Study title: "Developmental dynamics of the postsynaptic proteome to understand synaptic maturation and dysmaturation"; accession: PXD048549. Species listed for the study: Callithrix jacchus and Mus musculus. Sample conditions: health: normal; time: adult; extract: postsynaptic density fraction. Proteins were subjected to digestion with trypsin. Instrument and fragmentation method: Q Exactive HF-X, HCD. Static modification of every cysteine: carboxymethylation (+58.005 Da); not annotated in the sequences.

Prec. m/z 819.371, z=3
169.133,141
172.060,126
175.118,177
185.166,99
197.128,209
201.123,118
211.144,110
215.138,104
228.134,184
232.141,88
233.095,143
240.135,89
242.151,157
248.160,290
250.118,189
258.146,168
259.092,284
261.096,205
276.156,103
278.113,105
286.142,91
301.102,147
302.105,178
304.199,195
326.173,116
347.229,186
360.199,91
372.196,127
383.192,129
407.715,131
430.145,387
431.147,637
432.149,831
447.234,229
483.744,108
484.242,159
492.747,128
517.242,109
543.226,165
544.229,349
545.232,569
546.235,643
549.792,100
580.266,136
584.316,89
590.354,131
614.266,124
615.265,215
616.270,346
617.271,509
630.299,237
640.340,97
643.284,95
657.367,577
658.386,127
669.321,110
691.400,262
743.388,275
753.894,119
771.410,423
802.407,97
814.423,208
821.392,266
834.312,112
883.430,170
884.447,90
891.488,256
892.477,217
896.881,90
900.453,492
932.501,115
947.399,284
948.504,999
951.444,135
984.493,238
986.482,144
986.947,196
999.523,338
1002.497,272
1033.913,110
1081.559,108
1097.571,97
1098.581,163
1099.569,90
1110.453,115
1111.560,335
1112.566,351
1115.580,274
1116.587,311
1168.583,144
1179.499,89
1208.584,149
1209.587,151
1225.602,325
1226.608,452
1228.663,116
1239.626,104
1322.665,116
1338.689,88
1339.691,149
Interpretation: VLM(ox)EDDDLYSCVVENPISQGR
Confidence in the match: 99%
PTMs: oxidation on M3
Elemental formula: C102H162N26O40S2
Calculated mass: 2455.0883 Da
Intensity explained: 19%
Bond coverage: 13 of 20
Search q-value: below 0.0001
Taxon: Callithrix jacchus
Measured neutral mass: 2455.091 Da
Ion assignments: 175.118 [y_1] | 232.141 [y_2] | 447.234 [y_4] | 657.367 [y_6] | 771.410 [y_7] | 900.453 [y_8] | 999.523 [y_9] | 1098.581 [y_10] | 549.792 [y_10++] | 630.299 [y_11++] | 360.199 [b_3] | 834.312 [b_7] | 947.399 [b_8] | 1110.453 [b_9] | 640.340 [y_6-NH3] | 883.430 [y_8-NH3] | 1081.559 [y_10-NH3] | 1179.499 [b_10-H2O] | 185.166 [a_2]